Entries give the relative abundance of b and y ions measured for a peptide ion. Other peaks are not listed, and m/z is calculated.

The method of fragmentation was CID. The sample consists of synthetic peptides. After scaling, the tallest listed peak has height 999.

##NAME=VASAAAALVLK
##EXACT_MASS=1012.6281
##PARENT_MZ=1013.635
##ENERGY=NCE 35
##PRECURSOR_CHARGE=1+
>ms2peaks
329.182,12 [b4]
359.265,36 [y3]
400.219,36 [b5]
471.256,109 [b6]
472.349,242 [y4]
542.293,322 [b7]
543.386,239 [y5]
614.424,197 [y6]
655.377,999 [b8]
685.461,96 [y7]
754.446,783 [b9]
756.498,74 [y8]
843.530,137 [y9]
867.530,388 [b10]
914.567,13 [y10]

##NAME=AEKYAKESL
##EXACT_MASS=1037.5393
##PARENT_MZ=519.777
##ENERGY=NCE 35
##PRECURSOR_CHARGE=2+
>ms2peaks
201.087,92 [b2]
219.134,106 [y2]
274.158,2 [y5²⁺]
282.145,6 [b5²⁺]
329.182,83 [b3]
346.192,13 [b6²⁺]
348.177,20 [y3]
419.737,999 [y7²⁺]
454.230,173 [b8²⁺]
476.271,160 [y4]
484.258,94 [y8²⁺]
492.245,272 [b4]
547.309,384 [y5]
563.282,153 [b5]
691.377,102 [b6]
710.372,782 [y6]
820.420,160 [b7]
838.467,232 [y7]
907.452,32 [b8]
967.509,4 [y8]

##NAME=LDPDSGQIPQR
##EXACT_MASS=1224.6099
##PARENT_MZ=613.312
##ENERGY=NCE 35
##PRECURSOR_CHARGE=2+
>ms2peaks
175.119,3 [y1]
229.118,9 [b2]
303.178,2 [y2]
321.190,1 [y5²⁺]
326.171,1 [b3]
400.230,176 [y3]
441.198,6 [b4]
499.257,999 [y9²⁺]
513.314,25 [y4]
528.230,9 [b5]
556.770,25 [y10²⁺]
585.251,8 [b6]
641.373,6 [y5]
698.394,18 [y6]
713.310,25 [b7]
785.426,28 [y7]
826.394,160 [b8]
900.453,6 [y8]
923.447,2 [b9]
997.506,45 [y9]
1051.505,7 [b10]
1112.533,1 [y10]

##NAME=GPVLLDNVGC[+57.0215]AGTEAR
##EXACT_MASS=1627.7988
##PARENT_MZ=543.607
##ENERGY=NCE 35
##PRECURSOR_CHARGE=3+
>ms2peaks
155.081,21 [b2]
175.119,25 [y1]
188.103,3 [y3²⁺]
238.627,23 [y4²⁺]
246.156,92 [y2]
254.150,170 [b3]
267.138,8 [y5²⁺]
302.656,25 [y6²⁺]
367.234,357 [b4]
375.199,90 [y3]
382.671,83 [y7²⁺]
411.182,109 [y8²⁺]
460.716,54 [y9²⁺]
476.246,110 [y4]
480.318,999 [b5]
517.738,156 [y10²⁺]
533.268,475 [y5]
575.251,174 [y11²⁺]
595.345,128 [b6]
604.305,127 [y6]
631.793,169 [y12²⁺]
688.335,97 [y13²⁺]
709.388,171 [b7]
737.870,59 [y14²⁺]
764.336,64 [y7]
786.396,26 [y15²⁺]
808.456,189 [b8]
821.357,48 [y8]
865.478,192 [b9]
920.425,15 [y9]
1025.508,147 [b10]
1034.468,1 [y10]
1096.546,62 [b11]
1153.567,7 [b12]

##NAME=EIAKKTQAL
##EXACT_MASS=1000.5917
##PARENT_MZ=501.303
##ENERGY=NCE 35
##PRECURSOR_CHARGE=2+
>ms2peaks
203.139,160 [y2]
243.134,235 [b2]
314.171,95 [b3]
331.198,85 [y3]
336.208,74 [b6²⁺]
344.721,131 [y6²⁺]
380.240,773 [y7²⁺]
400.237,86 [b7²⁺]
432.245,78 [y4]
435.756,717 [b8²⁺]
436.782,820 [y8²⁺]
442.266,79 [b4]
560.340,497 [y5]
570.361,58 [b5]
671.409,95 [b6]
688.435,346 [y6]
759.472,999 [y7]
799.467,112 [b7]
870.504,41 [b8]

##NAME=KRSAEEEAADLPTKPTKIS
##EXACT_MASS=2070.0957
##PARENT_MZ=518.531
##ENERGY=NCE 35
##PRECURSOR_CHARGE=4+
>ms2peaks
148.429,1 [b4³⁺]
174.118,1 [y3²⁺]
191.443,1 [b5³⁺]
219.134,38 [y2]
222.140,2 [b4²⁺]
225.146,1 [y6³⁺]
234.457,1 [b6³⁺]
258.829,20 [y7³⁺]
273.168,26 [y5²⁺]
277.472,10 [b7³⁺]
285.203,11 [b2]
286.661,29 [b5²⁺]
291.180,1 [y8³⁺]
301.151,1 [b8³⁺]
328.874,10 [y9³⁺]
337.216,38 [y6²⁺]
347.229,20 [y3]
351.182,62 [b6²⁺]
363.172,3 [b10³⁺]
367.217,2 [y10³⁺]
372.235,7 [b3]
387.740,16 [y7²⁺]
390.896,8 [y11³⁺]
414.575,24 [y12³⁺]
415.704,119 [b7²⁺]
433.218,19 [b12³⁺]
436.266,156 [y8²⁺]
443.272,54 [b4]
448.277,9 [y4]
451.222,174 [b8²⁺]
457.589,13 [y13³⁺]
466.900,11 [b13³⁺]
486.741,87 [b9²⁺]
492.808,911 [y9²⁺]
509.598,693 [b14³⁺]
541.949,25 [b15³⁺]
543.617,9 [y15³⁺]
544.254,999 [b10²⁺]
545.329,335 [y5]
550.322,85 [y10²⁺]
567.296,3 [y16³⁺]
572.315,71 [b5]
575.632,8 [b16³⁺]
585.840,319 [y11²⁺]
596.307,7 [y17³⁺]
600.796,174 [b11²⁺]
618.330,94 [b17³⁺]
621.359,432 [y12²⁺]
648.341,25 [y18³⁺]
649.323,58 [b12²⁺]
656.025,144 [b18³⁺]
673.424,48 [y6]
685.880,171 [y13²⁺]
699.847,107 [b13²⁺]
701.358,82 [b6]
750.401,69 [y14²⁺]
763.894,25 [b14²⁺]
774.472,30 [y7]
812.420,4 [b15²⁺]
830.400,26 [b7]
850.441,1 [y16²⁺]
862.944,14 [b16²⁺]
871.525,61 [y8]
901.437,8 [b8]
972.474,5 [b9]
984.609,8 [y9]
1087.501,15 [b10]
1099.636,3 [y10]
1200.585,17 [b11]
1241.710,1 [y12]

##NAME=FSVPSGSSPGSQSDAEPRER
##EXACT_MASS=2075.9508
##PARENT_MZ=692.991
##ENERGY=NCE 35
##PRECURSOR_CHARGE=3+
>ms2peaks
235.108,8 [b2]
279.161,5 [y4²⁺]
304.162,1 [y2]
334.176,11 [b3]
379.201,8 [y6²⁺]
431.229,3 [b4]
436.715,2 [y7²⁺]
460.263,1 [y3]
480.231,1 [y8²⁺]
518.261,5 [b5]
544.260,3 [y9²⁺]
557.315,5 [y4]
575.282,4 [b6]
616.287,5 [y11²⁺]
662.314,9 [b7]
664.813,34 [y12²⁺]
686.358,3 [y5]
708.329,18 [y13²⁺]
749.346,4 [b8]
751.845,19 [y14²⁺]
757.395,5 [y6]
780.356,35 [y15²⁺]
823.872,44 [y16²⁺]
846.399,2 [b9]
872.398,999 [y17²⁺]
872.422,999 [y7]
887.406,2 [b18²⁺]
903.421,2 [b10]
951.927,2 [b19²⁺]
959.454,1 [y8]
990.453,1 [b11]
1087.513,1 [y9]
1118.511,1 [b12]
1174.545,1 [y10]
1231.566,1 [y11]
1320.570,1 [b14]
1328.619,1 [y12]
1520.650,1 [b16]

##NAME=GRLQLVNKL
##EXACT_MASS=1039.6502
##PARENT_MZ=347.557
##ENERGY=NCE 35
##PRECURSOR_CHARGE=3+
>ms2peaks
132.102,29 [y1]
164.111,3 [b3²⁺]
187.624,12 [y3²⁺]
214.130,164 [b2]
228.140,257 [b4²⁺]
237.158,259 [y4²⁺]
260.197,21 [y2]
284.682,739 [b5²⁺]
293.700,231 [y5²⁺]
327.214,43 [b3]
334.216,724 [b6²⁺]
374.240,999 [y3]
391.238,10 [b7²⁺]
414.271,56 [y7²⁺]
455.272,379 [b4]
455.285,379 [b8²⁺]
473.308,872 [y4]
492.322,1 [y8²⁺]
568.357,203 [b5]
586.392,258 [y5]
667.425,8 [b6]
781.468,3 [b7]

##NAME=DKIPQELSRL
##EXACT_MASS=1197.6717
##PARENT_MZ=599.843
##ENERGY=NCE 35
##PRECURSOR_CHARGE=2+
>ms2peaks
244.129,111 [b2]
288.203,7 [y2]
309.184,5 [y5²⁺]
356.187,142 [b6²⁺]
357.213,258 [b3]
373.214,14 [y6²⁺]
375.235,17 [y3]
412.729,12 [b7²⁺]
421.740,90 [y7²⁺]
454.266,11 [b4]
456.245,12 [b8²⁺]
478.282,92 [y8²⁺]
488.319,37 [y4]
534.296,154 [b9²⁺]
542.330,173 [y9²⁺]
582.325,278 [b5]
617.362,25 [y5]
711.367,25 [b6]
745.420,23 [y6]
824.451,20 [b7]
842.473,999 [y7]
911.483,4 [b8]
955.557,117 [y8]
1067.584,13 [b9]

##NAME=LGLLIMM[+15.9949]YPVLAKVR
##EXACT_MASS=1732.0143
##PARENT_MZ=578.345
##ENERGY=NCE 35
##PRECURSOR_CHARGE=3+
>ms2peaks
171.113,5 [b2]
175.119,6 [y1]
237.163,1 [y4²⁺]
274.187,4 [y2]
284.197,175 [b3]
293.705,7 [y5²⁺]
343.240,2 [y6²⁺]
391.766,43 [y7²⁺]
397.281,189 [b4]
402.282,10 [y3]
473.298,85 [y8²⁺]
473.319,85 [y4]
510.365,169 [b5]
546.815,130 [y9²⁺]
586.404,29 [y5]
612.336,843 [y10²⁺]
641.405,30 [b6]
668.878,999 [y11²⁺]
685.472,7 [y6]
725.420,541 [y12²⁺]
730.424,4 [b13²⁺]
781.962,111 [y13²⁺]
782.525,145 [y7]
788.441,22 [b7]
810.472,353 [y14²⁺]
945.588,21 [y8]
951.504,16 [b8]
1048.557,1 [b9]
1092.623,4 [y9]
1147.625,7 [b10]
1223.664,2 [y10]
1260.709,1 [b11]
1331.747,2 [b12]

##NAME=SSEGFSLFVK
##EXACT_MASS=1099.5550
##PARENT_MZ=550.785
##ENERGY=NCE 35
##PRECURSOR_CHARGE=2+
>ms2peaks
175.071,95 [b2]
246.181,141 [y2]
297.186,6 [y5²⁺]
304.114,83 [b3]
361.135,59 [b4]
370.721,13 [y6²⁺]
393.250,365 [y3]
399.231,4 [y7²⁺]
463.753,184 [y8²⁺]
506.334,143 [y4]
507.269,136 [y9²⁺]
508.204,205 [b5]
593.366,592 [y5]
595.236,45 [b6]
708.320,92 [b7]
740.434,280 [y6]
797.456,999 [y7]
855.388,131 [b8]
926.498,461 [y8]
954.457,173 [b9]
1013.530,8 [y9]